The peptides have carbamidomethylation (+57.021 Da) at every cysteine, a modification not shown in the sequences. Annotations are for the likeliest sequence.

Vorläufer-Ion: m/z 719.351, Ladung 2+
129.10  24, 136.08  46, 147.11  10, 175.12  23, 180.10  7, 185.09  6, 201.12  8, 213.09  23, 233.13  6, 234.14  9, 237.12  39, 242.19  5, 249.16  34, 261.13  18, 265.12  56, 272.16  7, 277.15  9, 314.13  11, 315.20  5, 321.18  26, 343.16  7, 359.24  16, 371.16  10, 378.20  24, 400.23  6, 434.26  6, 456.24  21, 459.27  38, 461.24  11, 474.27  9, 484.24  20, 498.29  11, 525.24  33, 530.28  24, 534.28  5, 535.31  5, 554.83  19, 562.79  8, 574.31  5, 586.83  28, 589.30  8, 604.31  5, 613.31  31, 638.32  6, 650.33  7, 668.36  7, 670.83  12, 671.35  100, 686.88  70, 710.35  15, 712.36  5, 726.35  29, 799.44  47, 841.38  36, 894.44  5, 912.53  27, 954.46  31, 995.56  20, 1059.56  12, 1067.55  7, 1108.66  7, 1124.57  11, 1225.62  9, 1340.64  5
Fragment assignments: 175.12 y1, 185.09 a2, 213.09 b2, 272.16 internal TGL, 314.13 b3, 343.16 a4, 359.24 y3, 371.16 b4, 456.24 a5, 474.27 y4, 484.24 b5, 534.28 y9 2+, 562.79 y10 2+, 589.30 y5, 604.31 y11-H2O 2+, 613.31 y11 2+, 670.83 y12 2+, 710.35 prec-H2O 2+, 712.36 b7, 726.35 y6, 841.38 y7, 954.46 y8, 1067.55 y9, 1124.57 y10, 1225.62 y11, 1340.64 y12
Possible identities: {"PDTGLIDHDDLAR": "confident"}
Modifications: none
Elemental formula: C60H96N18O23
Calculated monoisotopic mass: 1436.6896 Da
Explained intensity: 31%
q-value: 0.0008
From protein: Serine hydroxymethyltransferase (SHMT2, D8LFD6)
Residues: 172-184
Taxon: Ectocarpus siliculosus
Peptide ends: one end was not made by the enzyme
Order not shown by the fragments: L11-A12

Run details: Species: Ectocarpus siliculosus. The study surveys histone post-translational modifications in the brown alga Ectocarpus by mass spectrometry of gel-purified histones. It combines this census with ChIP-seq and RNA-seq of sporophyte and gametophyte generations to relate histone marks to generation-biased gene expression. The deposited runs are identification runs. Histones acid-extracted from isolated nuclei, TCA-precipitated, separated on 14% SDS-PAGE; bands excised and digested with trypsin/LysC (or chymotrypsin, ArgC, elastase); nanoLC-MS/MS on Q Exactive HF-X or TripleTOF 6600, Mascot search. Sample conditions: strain: Ec32; material: histones from isolated nuclei; extract: acid-extracted histones, SDS-PAGE gel band, protease digest. Enzyme: trypsin. Instrument: Q Exactive HF-X, HCD.